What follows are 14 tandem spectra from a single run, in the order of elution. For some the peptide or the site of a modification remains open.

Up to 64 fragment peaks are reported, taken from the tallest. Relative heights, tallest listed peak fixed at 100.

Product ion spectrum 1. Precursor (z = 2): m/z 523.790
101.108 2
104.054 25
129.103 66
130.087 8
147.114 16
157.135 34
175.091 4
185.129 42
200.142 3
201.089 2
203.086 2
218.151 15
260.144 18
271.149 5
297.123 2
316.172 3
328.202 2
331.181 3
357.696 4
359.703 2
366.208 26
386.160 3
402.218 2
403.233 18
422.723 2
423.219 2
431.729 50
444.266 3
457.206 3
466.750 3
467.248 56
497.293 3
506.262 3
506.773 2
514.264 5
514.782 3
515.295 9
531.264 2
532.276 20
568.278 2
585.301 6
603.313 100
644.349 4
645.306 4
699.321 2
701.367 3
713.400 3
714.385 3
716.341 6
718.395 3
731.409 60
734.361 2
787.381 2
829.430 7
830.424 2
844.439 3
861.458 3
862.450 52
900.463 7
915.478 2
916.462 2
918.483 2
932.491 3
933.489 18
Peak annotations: y1 = 147.114; y2 = 218.151; y4 = 403.233; y5 = 532.276; y6 = 603.313; y7 = 731.409; y7 2+ = 366.208; y8 = 862.450; y8 2+ = 431.729; y9 = 933.489; y9 2+ = 467.248; b2 = 185.129; b3 = 316.172; b4 = 444.266; b6 = 644.349; b7 = 701.367; b8 = 829.430; b9 = 900.463; y1-H2O = 129.103; y1-NH3 = 130.087; y2-H2O = 200.142; y3-H2O = 328.202; y5-H2O = 514.264; y6-H2O = 585.301; y7-H2O = 713.400; y7-NH3 = 714.385; y7-NH3 2+ = 357.696; y8-H2O = 844.439; y8-H2O 2+ = 422.723; y8-NH3 2+ = 423.219; y9-H2O = 915.478; y9-NH3 = 916.462; b5-H2O = 497.293; a2 = 157.135; p-H2O 2+ = 514.782; int. AM-CO = 175.091; int. AE = 201.089; int. AM = 203.086; int. MK = 260.144; int. AMK = 331.181; int. AMKA = 402.218; immonium K = 101.108; immonium M = 104.054
Interpretation: LAMKAEGQAK 0.99

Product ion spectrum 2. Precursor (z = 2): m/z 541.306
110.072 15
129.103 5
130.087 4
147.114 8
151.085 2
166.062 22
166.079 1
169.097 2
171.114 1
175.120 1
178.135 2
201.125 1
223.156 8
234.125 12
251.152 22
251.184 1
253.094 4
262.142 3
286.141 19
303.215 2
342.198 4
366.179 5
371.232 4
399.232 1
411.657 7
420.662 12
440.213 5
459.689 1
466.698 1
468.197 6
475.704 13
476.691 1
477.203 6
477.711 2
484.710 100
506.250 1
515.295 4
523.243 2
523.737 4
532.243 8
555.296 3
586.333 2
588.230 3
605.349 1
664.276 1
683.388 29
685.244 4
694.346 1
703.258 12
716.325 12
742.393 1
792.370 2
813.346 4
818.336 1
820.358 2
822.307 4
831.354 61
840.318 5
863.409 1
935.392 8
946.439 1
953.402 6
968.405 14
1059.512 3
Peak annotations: y1 = 147.114; y2 = 303.215; y4 = 515.295; y5 = 586.333; y6 = 683.388; y6 2+ = 342.198; b2 = 171.114; b3 = 286.141; y1-H2O = 129.103; y1-NH3 = 130.087
Interpretation: LGDLPAPDRK 0.90

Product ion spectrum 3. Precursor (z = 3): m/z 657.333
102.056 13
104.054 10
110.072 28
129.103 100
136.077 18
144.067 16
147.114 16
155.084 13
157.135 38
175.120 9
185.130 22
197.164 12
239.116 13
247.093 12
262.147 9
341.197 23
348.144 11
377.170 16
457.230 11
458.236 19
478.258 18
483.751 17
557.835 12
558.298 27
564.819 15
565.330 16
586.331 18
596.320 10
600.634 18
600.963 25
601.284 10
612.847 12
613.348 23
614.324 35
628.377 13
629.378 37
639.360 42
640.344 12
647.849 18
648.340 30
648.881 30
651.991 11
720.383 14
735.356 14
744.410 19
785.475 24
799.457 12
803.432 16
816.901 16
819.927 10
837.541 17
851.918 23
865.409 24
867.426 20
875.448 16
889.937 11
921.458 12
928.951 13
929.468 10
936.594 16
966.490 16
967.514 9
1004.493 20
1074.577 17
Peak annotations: y1 = 147.114; y3 = 341.197; y4 = 478.258; y6 = 720.383; y7 = 867.426; y8 = 966.490; y8 2+ = 483.751; y16 2+ = 921.458; b7 = 744.410; b8 = 875.448; b9 = 1004.493; y1-H2O = 129.103; b6-NH3 = 613.348; immonium E = 102.056; immonium M = 104.054; immonium H = 110.072; immonium Y = 136.077
Interpretation: KLGPAYNMEVM(+15.99)EIHHGK 0.99

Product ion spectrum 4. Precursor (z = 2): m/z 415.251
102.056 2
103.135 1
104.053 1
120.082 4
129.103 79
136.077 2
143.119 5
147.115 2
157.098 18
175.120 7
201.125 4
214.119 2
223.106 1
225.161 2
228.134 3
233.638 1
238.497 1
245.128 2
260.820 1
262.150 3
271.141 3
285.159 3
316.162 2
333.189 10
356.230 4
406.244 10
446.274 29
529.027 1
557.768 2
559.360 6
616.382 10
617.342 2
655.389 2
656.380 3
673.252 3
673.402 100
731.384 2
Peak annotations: y1 = 175.120; y2 = 262.150; y3 = 333.189; y4 = 446.274; y5 = 559.360; y6 = 616.382; y7 = 673.402; b2 = 157.098; b3 = 214.119; b4 = 271.141; y2-NH3 = 245.128; y3-NH3 = 316.162; y7-NH3 = 656.380; a2 = 129.103; p-H2O 2+ = 406.244; int. GGI = 228.134
Interpretation: GVGGILASR 0.99

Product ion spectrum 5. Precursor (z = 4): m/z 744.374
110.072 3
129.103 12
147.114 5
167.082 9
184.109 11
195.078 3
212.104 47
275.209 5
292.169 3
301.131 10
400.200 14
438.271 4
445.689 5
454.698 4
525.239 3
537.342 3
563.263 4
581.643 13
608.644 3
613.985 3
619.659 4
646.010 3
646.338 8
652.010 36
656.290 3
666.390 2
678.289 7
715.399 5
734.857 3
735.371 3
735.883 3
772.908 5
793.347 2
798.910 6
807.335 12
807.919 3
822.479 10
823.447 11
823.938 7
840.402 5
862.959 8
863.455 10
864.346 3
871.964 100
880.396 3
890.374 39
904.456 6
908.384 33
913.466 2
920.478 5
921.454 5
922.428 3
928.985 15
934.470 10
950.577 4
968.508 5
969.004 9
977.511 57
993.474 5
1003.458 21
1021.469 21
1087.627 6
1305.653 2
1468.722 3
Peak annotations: y1 = 147.114; y2 = 275.209; y3 = 438.271; y4 = 537.342; y5 = 666.390; y7 = 822.479; y8 = 950.577; y9 = 1087.627; y12 2+ = 715.399; y13 2+ = 772.908; y15 2+ = 871.964; y15 3+ = 581.643; y16 2+ = 928.985; y16 3+ = 619.659; y17 2+ = 977.511; y17 3+ = 652.010; b2 = 301.131; b3 = 400.200; b4 = 563.263; b5 = 678.289; b6 = 807.335; b7 = 908.384; b7 2+ = 454.698; b8 = 1021.469; y1-H2O = 129.103; y15-H2O 2+ = 862.959; y15-NH3 2+ = 863.455; y16-NH3 2+ = 920.478; y17-H2O 2+ = 968.508; y17-NH3 2+ = 969.004; b7-H2O = 890.374; b7-H2O 2+ = 445.689; b8-H2O = 1003.458; a8 = 993.474; int. PN-CO = 184.109; int. PN = 212.104; int. YK = 292.169; int. PTDENV = 656.290; immonium H = 110.072
Interpretation: YHVYDETIPNPTDENVHKGVEVYKK 0.99

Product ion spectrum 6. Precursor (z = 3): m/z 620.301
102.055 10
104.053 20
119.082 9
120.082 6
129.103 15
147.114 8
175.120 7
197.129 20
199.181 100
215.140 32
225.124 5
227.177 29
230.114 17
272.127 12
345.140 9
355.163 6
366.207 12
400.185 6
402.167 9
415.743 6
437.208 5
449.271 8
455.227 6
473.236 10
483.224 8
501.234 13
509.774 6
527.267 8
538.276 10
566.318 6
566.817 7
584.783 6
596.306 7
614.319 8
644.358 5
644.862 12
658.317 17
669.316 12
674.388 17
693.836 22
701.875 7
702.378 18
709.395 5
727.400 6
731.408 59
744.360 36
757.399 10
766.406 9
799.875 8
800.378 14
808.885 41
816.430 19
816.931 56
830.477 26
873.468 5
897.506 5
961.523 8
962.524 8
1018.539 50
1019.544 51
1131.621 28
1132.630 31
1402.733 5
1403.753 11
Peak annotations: y1 = 175.120; y4 = 538.276; y5 = 669.316; y8 2+ = 527.267; y9 2+ = 584.783; y10 2+ = 658.317; y11 2+ = 693.836; y12 2+ = 744.360; y13 2+ = 808.885; y13-H2O 2+ = 799.875; b2-H2O = 225.124; a1 = 102.055; a2 = 215.140; immonium M = 104.053; immonium F = 120.082; y13-H2O 2+ 13C = 800.378
Interpretation: EIETAFDRLDMPHER 0.99

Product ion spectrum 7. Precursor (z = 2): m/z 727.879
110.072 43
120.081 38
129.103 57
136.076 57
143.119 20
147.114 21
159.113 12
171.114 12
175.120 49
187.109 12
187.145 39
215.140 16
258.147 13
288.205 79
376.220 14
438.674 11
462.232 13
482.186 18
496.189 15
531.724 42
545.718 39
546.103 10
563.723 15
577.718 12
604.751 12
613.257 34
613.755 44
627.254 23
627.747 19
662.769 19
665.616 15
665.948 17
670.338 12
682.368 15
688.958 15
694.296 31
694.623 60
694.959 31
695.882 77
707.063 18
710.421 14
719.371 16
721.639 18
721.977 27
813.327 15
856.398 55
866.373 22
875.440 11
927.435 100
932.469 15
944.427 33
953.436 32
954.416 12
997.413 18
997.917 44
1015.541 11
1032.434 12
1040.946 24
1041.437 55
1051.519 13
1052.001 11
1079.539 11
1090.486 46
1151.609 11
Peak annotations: y1 = 147.114; y3 = 376.220; y10 = 1151.609; b7 = 875.440; b8 = 932.469; b9 = 1079.539; y1-H2O = 129.103; y2-NH3 = 258.147; b9-CH4SO = 1015.541; p-CH4SO 2+ = 695.882; p-NH3 2+ = 719.371; immonium F = 120.081
Interpretation: M(+15.99)RPDIVFGFTQK 0.90

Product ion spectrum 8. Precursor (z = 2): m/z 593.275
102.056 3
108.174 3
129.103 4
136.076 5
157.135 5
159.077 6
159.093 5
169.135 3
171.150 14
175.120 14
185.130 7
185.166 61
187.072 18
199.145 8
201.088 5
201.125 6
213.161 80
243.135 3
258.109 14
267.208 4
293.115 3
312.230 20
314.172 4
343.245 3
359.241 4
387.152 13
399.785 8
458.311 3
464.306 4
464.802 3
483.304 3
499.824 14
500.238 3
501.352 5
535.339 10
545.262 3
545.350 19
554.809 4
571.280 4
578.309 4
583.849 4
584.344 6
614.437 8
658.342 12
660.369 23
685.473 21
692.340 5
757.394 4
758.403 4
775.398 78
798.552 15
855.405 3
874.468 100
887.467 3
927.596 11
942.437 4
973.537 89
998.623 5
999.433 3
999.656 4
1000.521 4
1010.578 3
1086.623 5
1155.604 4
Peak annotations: y1 = 175.120; y6 = 692.340; y7 = 855.405; y8 = 942.437; y9 2+ = 500.238; immonium Y = 136.076; immonium W = 159.093
Interpretation: WGSYFSPADR 0.90

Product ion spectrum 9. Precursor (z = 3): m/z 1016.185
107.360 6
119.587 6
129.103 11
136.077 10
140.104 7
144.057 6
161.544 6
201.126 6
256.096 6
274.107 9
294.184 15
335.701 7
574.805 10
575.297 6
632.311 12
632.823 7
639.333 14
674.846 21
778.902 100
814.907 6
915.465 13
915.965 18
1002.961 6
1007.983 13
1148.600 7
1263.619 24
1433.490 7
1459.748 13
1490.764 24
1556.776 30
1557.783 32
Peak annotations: y11 = 1263.619; y11 2+ = 632.311; y13 = 1459.748; y14 = 1556.776; y14 2+ = 778.902; b11 = 1148.600; b11 2+ = 574.805; b12 2+ = 639.333; b13 2+ = 674.846; b15 = 1490.764; int. SL = 201.126; int. PPV = 294.184; immonium Y = 136.077; y14 13C = 1557.783
Interpretation: ITHPEDLASLAEAAAPPVPVTGYGYDVHR 0.60

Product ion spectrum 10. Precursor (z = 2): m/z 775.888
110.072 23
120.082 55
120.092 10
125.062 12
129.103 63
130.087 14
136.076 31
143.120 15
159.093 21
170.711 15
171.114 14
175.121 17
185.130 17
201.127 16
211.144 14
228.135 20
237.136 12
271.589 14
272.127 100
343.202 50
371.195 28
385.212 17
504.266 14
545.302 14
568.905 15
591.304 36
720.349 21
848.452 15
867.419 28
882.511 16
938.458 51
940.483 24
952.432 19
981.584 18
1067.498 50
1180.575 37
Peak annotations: y4 = 504.266; y5 = 591.304; y6 = 720.349; y7 = 867.419; y8 = 938.458; y9 = 1067.498; y10 = 1180.575; b3 = 272.127; b4 = 371.195; y1-NH3 = 130.087; a2 = 129.103; a4 = 343.202; int. GDVI = 385.212; immonium F = 120.082
Interpretation: VGDVIEAFESVEEK 0.99

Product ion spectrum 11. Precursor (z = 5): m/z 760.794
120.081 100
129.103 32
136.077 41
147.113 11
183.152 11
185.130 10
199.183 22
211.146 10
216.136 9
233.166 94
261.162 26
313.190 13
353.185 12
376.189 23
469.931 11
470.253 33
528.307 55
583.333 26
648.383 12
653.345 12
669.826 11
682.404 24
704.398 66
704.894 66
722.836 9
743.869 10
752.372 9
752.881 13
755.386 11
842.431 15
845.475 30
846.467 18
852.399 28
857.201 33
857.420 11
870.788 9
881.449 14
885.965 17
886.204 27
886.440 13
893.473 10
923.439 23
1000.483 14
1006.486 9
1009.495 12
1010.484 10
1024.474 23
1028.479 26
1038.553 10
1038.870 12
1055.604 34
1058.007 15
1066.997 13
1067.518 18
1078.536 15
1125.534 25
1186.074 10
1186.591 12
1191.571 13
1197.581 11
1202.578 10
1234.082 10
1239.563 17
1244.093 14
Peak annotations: y4 = 470.253; y5 = 583.333; y6 = 682.404; y7 = 845.475; y9 = 1055.604; y9 2+ = 528.307; y13 2+ = 704.398; y13 3+ = 469.931; b2 = 261.162; b3 = 376.189; b8 = 842.431; b11 = 1191.571; y16-NH3 2+ = 846.467; b10-H2O = 1010.484; a2 = 233.166; int. LP-CO = 183.152; int. LP = 211.146; int. SK = 216.136; int. PSK = 313.190; int. PPGT = 353.185; immonium F = 120.081; immonium Y = 136.077; y13 2+ 13C = 704.894
Interpretation: FLDPSKPGEGYPFDYLQHTSLPPGTPLYVIHASR 0.90

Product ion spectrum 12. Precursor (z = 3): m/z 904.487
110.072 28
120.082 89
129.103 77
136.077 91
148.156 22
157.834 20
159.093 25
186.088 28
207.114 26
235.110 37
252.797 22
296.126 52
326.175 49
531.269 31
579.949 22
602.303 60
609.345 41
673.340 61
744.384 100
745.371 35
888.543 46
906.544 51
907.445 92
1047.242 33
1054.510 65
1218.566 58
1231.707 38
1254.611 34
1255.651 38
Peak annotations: y5 = 531.269; y6 = 602.303; y7 = 673.340; y8 = 744.384; y9 = 907.445; y10 = 1054.510; b9 = 906.544; b12 = 1231.707; b9-H2O = 888.543; int. AN = 186.088; int. YA-CO = 207.114; int. YA = 235.110; immonium H = 110.072; immonium F = 120.082; immonium Y = 136.077
Interpretation: LGHVTLLTAPLDPESLFYAAANGGQR 0.90

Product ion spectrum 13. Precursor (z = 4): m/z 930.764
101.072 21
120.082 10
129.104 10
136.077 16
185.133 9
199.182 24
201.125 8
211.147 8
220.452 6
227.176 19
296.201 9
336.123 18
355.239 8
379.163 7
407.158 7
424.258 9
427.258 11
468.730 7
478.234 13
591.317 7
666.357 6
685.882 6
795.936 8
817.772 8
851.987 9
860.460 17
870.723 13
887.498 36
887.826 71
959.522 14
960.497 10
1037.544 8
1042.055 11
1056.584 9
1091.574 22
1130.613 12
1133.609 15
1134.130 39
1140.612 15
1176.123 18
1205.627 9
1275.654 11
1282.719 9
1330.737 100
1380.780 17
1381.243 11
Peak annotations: y8 = 860.460; y9 = 959.522; y20 2+ = 1140.612; y21 2+ = 1176.123; y24 2+ = 1330.737; y24 3+ = 887.498; b2 = 227.176; b3 = 355.239; b25 2+ = 1381.243; b4-H2O = 424.258; a2 = 199.182; int. GDY = 336.123; int. AGDY = 407.158; immonium Q = 101.072; immonium Y = 136.077; y24 3+ 13C = 887.826
Interpretation: LLQSLAGDYVPLVAVVNEHHELLHLVGESEGLLR 0.60

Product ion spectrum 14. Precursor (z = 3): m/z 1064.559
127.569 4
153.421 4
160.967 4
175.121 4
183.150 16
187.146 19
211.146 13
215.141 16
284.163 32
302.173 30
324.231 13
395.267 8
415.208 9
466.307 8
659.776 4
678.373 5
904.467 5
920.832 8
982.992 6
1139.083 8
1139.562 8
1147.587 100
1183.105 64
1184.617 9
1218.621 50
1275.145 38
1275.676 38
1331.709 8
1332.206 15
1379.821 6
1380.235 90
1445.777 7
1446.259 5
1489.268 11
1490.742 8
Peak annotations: y1 = 175.121; y7 = 904.467; y20 2+ = 1147.587; y21 2+ = 1183.105; y22 2+ = 1218.621; y24 2+ = 1331.709; y25 2+ = 1380.235; y27 2+ = 1489.268; b2 = 215.141; b3 = 302.173; y20-NH3 2+ = 1139.083; b3-H2O = 284.163; b4-H2O = 415.208; b23-NH3 2+ = 1184.617; a2 = 187.146; int. PI-CO = 183.150; int. PI = 211.146; int. PIL = 324.231; int. PILA = 395.267; int. PILAA = 466.307; y24 2+ 13C = 1332.206
Interpretation: TLSMPILAAPMTGVLYNMGGRLPENEFIR 0.90

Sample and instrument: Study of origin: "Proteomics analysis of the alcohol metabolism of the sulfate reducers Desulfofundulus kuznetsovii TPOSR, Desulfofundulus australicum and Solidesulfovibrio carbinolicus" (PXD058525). Experimental condition: material: cells; genotype: wild type; treatment: electron donor: methanol; dose: 20 mM; medium: sulfate basal medium with cobalt and vitamin B12; time: mid-exponential phase. The protease here was trypsin. MS/MS on Orbitrap Exploris 480, fragmentation by HCD.